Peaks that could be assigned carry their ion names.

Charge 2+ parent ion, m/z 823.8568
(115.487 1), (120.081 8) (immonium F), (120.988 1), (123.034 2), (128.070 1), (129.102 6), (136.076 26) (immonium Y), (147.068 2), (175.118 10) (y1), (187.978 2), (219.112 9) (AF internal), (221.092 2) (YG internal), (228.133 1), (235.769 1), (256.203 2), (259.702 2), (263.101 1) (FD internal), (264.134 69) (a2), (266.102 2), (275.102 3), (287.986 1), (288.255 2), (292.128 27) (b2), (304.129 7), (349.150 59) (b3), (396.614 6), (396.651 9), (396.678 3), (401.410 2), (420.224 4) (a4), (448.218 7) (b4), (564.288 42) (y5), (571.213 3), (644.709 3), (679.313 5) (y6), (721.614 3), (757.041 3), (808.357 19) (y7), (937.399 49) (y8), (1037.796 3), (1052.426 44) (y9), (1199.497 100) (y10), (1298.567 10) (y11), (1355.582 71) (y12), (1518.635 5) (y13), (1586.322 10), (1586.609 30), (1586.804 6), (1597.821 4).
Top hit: [+57.0215]-AYGVFDEEDGNAFR
ID confidence: 75%
Other candidates: another sequence or form, probability 25%
Measured neutral mass: 1645.699 Da

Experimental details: Sample from Schistosoma mansoni. Recorded for this sample: material: esophageal fragment of adult worm; time: adult, 45 days after mouse infection. Protease: trypsin. Acquisition was done on Q Exactive HF.